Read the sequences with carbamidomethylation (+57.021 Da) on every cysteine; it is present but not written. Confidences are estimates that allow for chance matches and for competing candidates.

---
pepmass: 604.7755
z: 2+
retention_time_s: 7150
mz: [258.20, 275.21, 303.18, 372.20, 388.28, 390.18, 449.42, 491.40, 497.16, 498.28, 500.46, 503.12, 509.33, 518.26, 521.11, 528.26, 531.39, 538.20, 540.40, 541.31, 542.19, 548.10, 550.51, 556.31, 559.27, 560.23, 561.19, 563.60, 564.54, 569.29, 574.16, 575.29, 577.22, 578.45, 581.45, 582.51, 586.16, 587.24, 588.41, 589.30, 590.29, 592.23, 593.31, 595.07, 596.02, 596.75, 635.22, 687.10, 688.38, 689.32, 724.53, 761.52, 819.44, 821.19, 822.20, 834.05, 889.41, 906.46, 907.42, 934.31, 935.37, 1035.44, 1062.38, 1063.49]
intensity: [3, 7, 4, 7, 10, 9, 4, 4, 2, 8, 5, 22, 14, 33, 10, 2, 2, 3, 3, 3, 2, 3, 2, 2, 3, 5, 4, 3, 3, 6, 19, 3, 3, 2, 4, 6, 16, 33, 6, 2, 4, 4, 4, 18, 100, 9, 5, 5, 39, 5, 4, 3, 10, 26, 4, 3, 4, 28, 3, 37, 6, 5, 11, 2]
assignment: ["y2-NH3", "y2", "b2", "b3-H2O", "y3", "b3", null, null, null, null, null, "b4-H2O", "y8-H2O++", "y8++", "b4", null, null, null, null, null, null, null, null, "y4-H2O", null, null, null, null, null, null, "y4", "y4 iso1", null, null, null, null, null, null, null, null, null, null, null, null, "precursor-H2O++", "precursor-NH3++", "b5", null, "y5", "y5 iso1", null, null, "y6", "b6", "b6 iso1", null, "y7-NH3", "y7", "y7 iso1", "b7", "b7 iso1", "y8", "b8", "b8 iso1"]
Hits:
1) [Acetyl]-MESMNWIQK	firm, 99%
PTMs: acetylation on the N-terminus
Molecular formula: C52H81N13O16S2
Precursor mass error: -0.1 ppm
Cleavages seen: 8 of 8
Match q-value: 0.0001
Precursor neutral mass: 1207.536 Da
Order taken from the database: none

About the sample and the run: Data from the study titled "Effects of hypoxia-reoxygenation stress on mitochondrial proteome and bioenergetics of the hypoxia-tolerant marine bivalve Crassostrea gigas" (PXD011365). Species of origin: Magallana gigas. Recorded for this sample: material: gill mitochondria; extract: phosphoprotein-enriched mitochondrial proteins. Cleavage enzyme: trypsin. Fragmentation used: CID. Fragment m/z values are accurate only to about 0.5.